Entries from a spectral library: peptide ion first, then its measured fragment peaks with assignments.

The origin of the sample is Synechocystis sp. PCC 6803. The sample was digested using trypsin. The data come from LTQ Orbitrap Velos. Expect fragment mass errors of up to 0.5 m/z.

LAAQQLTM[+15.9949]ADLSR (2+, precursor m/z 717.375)
262.36   405 y2, 328.59   301, 357.79   129, 375.67   577,
384.49   267, 385.47   130, 401.58   155, 426.55   167,
453.53   201, 487.14   246, 490.39   1019 y4, 491.51   262 y4 13C,
495.45   277 b5-NH3, 512.27   436 b5, 520.40   263, 553.22   407,
561.43   614 y5, 581.26   546, 583.37   490, 601.12   654,
608.46   1091 b6-NH3, 617.52   10000, 618.43   610, 625.48   2659 b6 or y11++,
675.44   596, 685.60   1011, 695.68   602, 699.34   1882,
700.20   1863, 708.24   4045, 709.00   2115, 759.39   312,
781.52   637, 782.51   440, 809.45   2593 y7, 810.45   892 y7 13C,
815.57   288, 833.58   999, 834.48   430, 873.56   420 b8,
881.62   503, 888.08   532, 905.47   279 y8-NH3, 922.54   1298 y8,
923.60   329 y8 13C, 944.60   205 b9, 945.56   259, 946.54   309,
986.52   147, 992.66   143, 1008.59   384, 1033.64   436 y9-NH3,
1034.49   189 y9-NH3 13C, 1048.64   151, 1050.51   1165 y9, 1051.63   593 y9 13C,
1059.58   540 b10, 1060.51   227 b10 13C, 1093.73   140, 1161.88   252,
1172.69   344 b11, 1173.62   148 b11 13C, 1233.70   135, 1259.73   239 b12
Confidence in the match: 0.99

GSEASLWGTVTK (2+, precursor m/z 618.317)
242.23   596, 248.33   825 y2, 256.12   299 b3-H2O, 327.43   694,
345.44   928 b4, 346.34   221, 347.55   478, 359.67   253,
361.27   327, 387.51   266, 396.39   377, 405.55   287,
414.36   679 b5-H2O, 432.41   689 b5, 448.42   1832 y4, 449.42   410 y4 13C,
458.41   433, 487.36   608 y5-H2O, 505.35   7690 y5, 506.39   1278 y5 13C,
509.43   657, 510.27   917, 527.25   2581 b6-H2O, 545.23   3279 b6,
546.22   1007 b6 13C, 561.53   825, 599.64   525, 600.43   3999,
601.42   1367, 609.44   10000 precursor-H2O++, 673.36   442 y6-H2O, 691.41   8247 y6,
692.44   2773 y6 13C, 701.38   535, 703.46   562 a7, 713.38   2001 b7-H2O,
714.52   801 b7-H2O 13C, 731.47   2817 b7, 732.36   847 b7 13C, 770.33   633 b8-H2O,
787.69   242, 788.50   934 b8, 789.40   286 b8 13C, 804.49   2290 y7,
805.47   1134 y7 13C, 830.52   665, 831.59   359, 871.48   649 b9-H2O,
880.51   490, 889.48   486 b9, 890.50   217 b9 13C, 891.54   4319 y8,
892.49   1843 y8 13C, 962.64   1638 y9, 963.51   728 y9 13C, 970.47   979 b10-H2O,
971.53   370 b10-H2O 13C, 988.51   654 b10, 993.51   3535, 994.49   2539,
995.46   549, 1071.63   344 b11-H2O, 1089.55   588 b11, 1090.51   429 b11 13C
Confidence in the match: 0.99

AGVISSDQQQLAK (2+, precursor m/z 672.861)
218.17   1290 y2, 228.14   1396 b3, 255.28   763, 262.36   956,
270.10   822, 313.56   1350, 338.61   762, 340.66   823,
341.57   1592, 365.51   914, 400.45   732 a5, 410.52   741 b5-H2O,
428.50   1735 b5, 442.39   1227 y4-NH3, 448.52   772, 453.29   1053,
459.41   1354 y4, 470.16   1288, 480.36   996, 502.60   809,
523.27   929, 527.35   2225, 557.33   1281, 559.46   5869 y10++,
560.32   1263, 587.42   1727 y5, 624.89   2412, 628.31   3857,
637.30   3894 y12++, 638.35   2417, 654.42   9673, 655.31   10000,
656.18   4719, 663.89   4634 precursor-H2O++, 712.70   664, 715.49   1289 y6,
716.51   668 y6 13C, 734.48   706, 758.56   643 b8, 786.43   768,
807.60   653, 830.56   2495 y7, 831.51   1381 y7 13C, 885.60   1047,
898.57   651, 900.78   671, 917.46   5649 y8, 918.48   3877 y8 13C,
987.64   900 y9-NH3, 1004.51   9980 y9, 1005.45   6240 y9 13C, 1006.51   1318,
1014.52   972 b10, 1015.44   694 b10 13C, 1085.51   1357, 1117.55   1752 y10,
1118.80   1312, 1119.59   691, 1127.63   1046 b11, 1128.72   1083,
1181.57   934 b12-NH3, 1198.73   2927 b12, 1199.66   1144 b12 13C, 1200.77   760
Confidence in the match: 0.99